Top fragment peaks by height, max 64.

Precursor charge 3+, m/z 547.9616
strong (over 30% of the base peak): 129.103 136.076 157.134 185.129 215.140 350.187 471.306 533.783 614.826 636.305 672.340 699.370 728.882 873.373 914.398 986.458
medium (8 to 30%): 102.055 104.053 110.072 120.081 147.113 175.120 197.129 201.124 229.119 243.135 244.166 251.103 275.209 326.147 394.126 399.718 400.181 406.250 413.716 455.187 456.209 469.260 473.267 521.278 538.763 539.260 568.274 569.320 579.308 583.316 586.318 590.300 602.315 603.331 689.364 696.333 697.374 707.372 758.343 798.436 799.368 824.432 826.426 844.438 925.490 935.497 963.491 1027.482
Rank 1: EIDIHVHVPEGATPK - 99%
Molecular formula: C73H116N20O23; Intensity explained: 30%; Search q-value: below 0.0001; Protein's organism: Nitratidesulfovibrio vulgaris
Annotation:
mz,ion
102.06,a1
110.07,imm(H)
129.10,y1-H2O
147.11,y1
215.14,a2
243.14,b2
244.17,y2
350.19,y7²⁺
399.72,y8²⁺
413.72,b7-H2O²⁺
456.21,internal PEGAT
473.27,y5
586.32,y11²⁺
590.30,b5-H2O
602.32,y6
689.36,b6-H2O
699.37,y7
707.37,b6
798.44,y8
826.43,b7-H2O
844.44,b7
925.49,b8-H2O
935.50,y9
Probably co-isolated: TSHELQKIEVIDYDDMKK (4+, m/z 548.78): y2 275.21, b3 326.15, y3 406.25, b4 455.19, y4 521.28, b5 568.27, y5 636.31, b6 696.33, y6 799.37, b7 824.43, y7 914.40, y8 1027.48

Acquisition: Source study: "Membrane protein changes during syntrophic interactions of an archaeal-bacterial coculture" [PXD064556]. The study's record names Nitratidesulfovibrio vulgaris str. Hildenborough and Methanococcus maripaludis S2. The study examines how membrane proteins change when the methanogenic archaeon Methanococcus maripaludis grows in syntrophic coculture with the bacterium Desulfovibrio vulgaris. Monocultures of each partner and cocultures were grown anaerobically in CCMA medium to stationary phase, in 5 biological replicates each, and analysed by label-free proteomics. Sample details: material: whole cells; medium: CCMA medium, anaerobic, 37 °C; time: stationary phase. The protease here was trypsin. Instrument and fragmentation method: Orbitrap Exploris 480, HCD.